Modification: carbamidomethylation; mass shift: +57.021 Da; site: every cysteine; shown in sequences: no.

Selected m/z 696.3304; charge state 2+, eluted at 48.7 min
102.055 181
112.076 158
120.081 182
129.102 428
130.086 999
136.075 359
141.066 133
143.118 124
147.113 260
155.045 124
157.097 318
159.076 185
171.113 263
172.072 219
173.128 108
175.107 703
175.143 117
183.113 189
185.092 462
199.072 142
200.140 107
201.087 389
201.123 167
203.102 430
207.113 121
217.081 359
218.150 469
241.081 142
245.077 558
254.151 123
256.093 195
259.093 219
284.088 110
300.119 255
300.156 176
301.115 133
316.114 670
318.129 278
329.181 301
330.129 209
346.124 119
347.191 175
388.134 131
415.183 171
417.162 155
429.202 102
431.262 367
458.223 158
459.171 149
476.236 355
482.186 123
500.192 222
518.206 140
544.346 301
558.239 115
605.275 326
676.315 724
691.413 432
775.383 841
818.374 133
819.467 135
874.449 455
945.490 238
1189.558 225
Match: TTDEAVVAEEEAK
P(correct): 0.99
Modifications: none; Elemental formula: C57H94N14O26; Calculated monoisotopic mass: 1390.6464 Da; Precursor error: -0.1 ppm; Bond coverage: 11 of 12; Observed mass: 1390.646 Da; Cleavage: one end was not made by the enzyme
Fragment matches: {"102.06": "immonium E", "129.10": "y1-H2O", "130.09": "y1-NH3", "143.12": "internal-AV-CO", "147.11": "y1", "171.11": "internal-AV", "175.11": "a2", "185.09": "b2-H2O", "199.07": "internal-TD-H2O", "200.14": "y2-H2O", "201.09": "internal-EA", "201.12": "y2-NH3", "203.10": "b2", "217.08": "internal-TD", "218.15": "y2", "241.08": "internal-EE-H2O", "245.08": "internal-DE", "259.09": "internal-EE", "300.12": "b3-H2O", "300.16": "internal-EAV", "316.11": "internal-DEA", "318.13": "b3", "329.18": "y3-H2O", "330.13": "internal-AEE", "346.12": "internal-TDE", "347.19": "y3", "388.13": "internal-EEE", "415.18": "internal-DEAV", "417.16": "internal-TDEA", "458.22": "y4-H2O", "459.17": "internal-AEEE", "476.24": "y4", "500.19": "b5-H2O", "518.21": "b5", "605.28": "y5", "676.32": "y6", "775.38": "y7", "874.45": "y8", "945.49": "y9", "1189.56": "y11"}

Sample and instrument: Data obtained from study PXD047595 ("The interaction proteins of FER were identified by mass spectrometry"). The specimen is from Arabidopsis thaliana. The sample: genotype: FER-GFP transgenic; treatment: FER-GFP pull-down. Digested with trypsin. Acquisition: HCD on Q Exactive Plus.